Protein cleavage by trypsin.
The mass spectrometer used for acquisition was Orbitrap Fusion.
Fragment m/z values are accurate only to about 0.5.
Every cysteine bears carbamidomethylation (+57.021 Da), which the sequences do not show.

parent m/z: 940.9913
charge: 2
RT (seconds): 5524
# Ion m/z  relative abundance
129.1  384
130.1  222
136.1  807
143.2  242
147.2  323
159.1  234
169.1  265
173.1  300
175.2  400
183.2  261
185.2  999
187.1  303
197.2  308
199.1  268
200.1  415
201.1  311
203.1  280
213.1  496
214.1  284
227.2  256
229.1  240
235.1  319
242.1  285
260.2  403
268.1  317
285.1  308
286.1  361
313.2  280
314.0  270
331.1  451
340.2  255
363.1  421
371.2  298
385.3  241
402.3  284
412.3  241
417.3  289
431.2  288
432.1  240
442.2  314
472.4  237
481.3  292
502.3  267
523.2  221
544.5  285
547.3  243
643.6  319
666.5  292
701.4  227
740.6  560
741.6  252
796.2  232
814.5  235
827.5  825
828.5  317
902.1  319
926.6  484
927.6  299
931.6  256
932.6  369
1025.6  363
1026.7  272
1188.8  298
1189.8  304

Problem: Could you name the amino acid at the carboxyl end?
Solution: It is lysine (K).

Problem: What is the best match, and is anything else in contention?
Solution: SDGAYAQYVVSPVGNLLK, probability 0.99

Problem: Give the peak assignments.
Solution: 129.1 = y1-H2O | 136.1 = imm(Y) | 147.2 = y1 | 175.2 = a2 | 185.2 = b2-H2O | 203.1 = b2 | 242.1 = b3-H2O | 260.2 = b3 or y2 | 313.2 = b4-H2O | 331.1 = b4 | 544.5 = y5 | 547.3 = b6-H2O | 643.6 = y6 | 740.6 = y7 | 741.6 = y7+i | 827.5 = y8 | 828.5 = y8+i | 926.6 = y9 | 927.6 = y9+i | 1025.6 = y10 | 1026.7 = y10+i | 1188.8 = y11

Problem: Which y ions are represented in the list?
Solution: y1, y5, y6, y7, y8, y9, y10 and y11.

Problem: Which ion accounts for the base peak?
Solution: The ion b2-H2O gives the peak at m/z 185.2; it corresponds to the first 2 residues (SD), charge 1+ after loss of water.